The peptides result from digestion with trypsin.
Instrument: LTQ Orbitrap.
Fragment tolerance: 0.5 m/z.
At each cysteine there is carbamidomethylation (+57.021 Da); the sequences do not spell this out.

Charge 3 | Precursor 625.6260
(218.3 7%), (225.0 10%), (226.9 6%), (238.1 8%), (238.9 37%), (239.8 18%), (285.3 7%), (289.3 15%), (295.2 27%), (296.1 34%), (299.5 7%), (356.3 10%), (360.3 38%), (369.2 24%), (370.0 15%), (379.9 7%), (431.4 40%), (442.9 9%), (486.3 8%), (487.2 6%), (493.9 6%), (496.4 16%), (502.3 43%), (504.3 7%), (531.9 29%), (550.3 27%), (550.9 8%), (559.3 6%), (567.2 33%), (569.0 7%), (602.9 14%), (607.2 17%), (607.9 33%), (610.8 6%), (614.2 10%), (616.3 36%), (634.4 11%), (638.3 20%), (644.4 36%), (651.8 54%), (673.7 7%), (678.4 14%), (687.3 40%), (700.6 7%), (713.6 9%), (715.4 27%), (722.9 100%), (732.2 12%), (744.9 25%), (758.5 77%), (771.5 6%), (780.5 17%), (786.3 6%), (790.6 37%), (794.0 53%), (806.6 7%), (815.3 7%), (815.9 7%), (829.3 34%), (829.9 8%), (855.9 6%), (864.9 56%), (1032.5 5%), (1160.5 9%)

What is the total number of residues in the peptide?
Its length is 22 residues.

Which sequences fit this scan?
GAS[+79.9663]PPLEDGAGGAAAAAAAAAK
Est. probability: 0.99
Lower-ranked matches: none

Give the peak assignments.
722.9 [b17++], 758.5 [b18++], 864.9 [b21++], 651.8 [b15++], 794.0 [b19++], 502.3 [y6], 687.3 [b16++], 431.4 [y5], 360.3 [y4], 790.6 [y19++], 616.3 [b14++], 644.4 [y8], 296.1 [b3], 829.3 [b20++ or b8-H2O], 567.2 [b14-H3PO4++], 531.9 [b13-H3PO4++], 295.2 [b4-H3PO4], 715.4 [y9], 744.9 [b19-H3PO4++], 638.3 [b16-H3PO4++], 780.5 [b20-H3PO4++], 496.4 [b12-H3PO4++], 289.3 [y3], 602.9 [b15-H3PO4++], 678.4 [b16-H2O++], 732.2 [b7], 634.4 [b7-H3PO4], 1160.5 [b13], 486.3 [y13++], 673.7 [b17-H3PO4++], 218.3 [y2], 815.9 [b21-H3PO4++], 786.3 [y10], 855.9 [b21-H2O++], 1032.5 [b11]

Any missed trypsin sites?
Count: 0.